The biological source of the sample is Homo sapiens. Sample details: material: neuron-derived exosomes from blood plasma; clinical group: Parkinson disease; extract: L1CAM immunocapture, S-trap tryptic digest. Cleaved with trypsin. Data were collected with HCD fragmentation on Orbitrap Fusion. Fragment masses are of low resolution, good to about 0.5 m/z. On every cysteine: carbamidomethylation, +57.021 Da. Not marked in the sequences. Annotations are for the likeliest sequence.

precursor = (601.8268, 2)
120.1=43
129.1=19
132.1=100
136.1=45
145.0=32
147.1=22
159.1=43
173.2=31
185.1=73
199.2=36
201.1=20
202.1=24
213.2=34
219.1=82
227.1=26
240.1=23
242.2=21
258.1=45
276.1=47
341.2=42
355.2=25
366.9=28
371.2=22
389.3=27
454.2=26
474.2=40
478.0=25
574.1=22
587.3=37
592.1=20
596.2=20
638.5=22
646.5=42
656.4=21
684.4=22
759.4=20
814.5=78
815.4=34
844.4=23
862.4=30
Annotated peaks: 132.1 is y1, 185.1 is a2, 201.1 is y2-H2O, 202.1 is y2-NH3, 213.2 is b2, 219.1 is y2, 276.1 is y3, 341.2 is b3, 371.2 is y4-H2O, 389.3 is y4, 814.5 is b8, 815.4 is b8 M+1, 844.4 is y9-H2O, 862.4 is y9
Putative peptide: VIQPTSGMIGSL
Estimated confidence: 99%
Molecular formula: C52H91N13O17S
Error: +1.2 ppm
Intensity explained: 46%
Backbone bonds with an ion: 6 of 11
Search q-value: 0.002
Protein's organism: Homo sapiens
Precursor neutral mass: 1201.639 Da
Cleavage: one end was not made by the enzyme
Order not fixed by the main ion series: V1-I2, P4-M8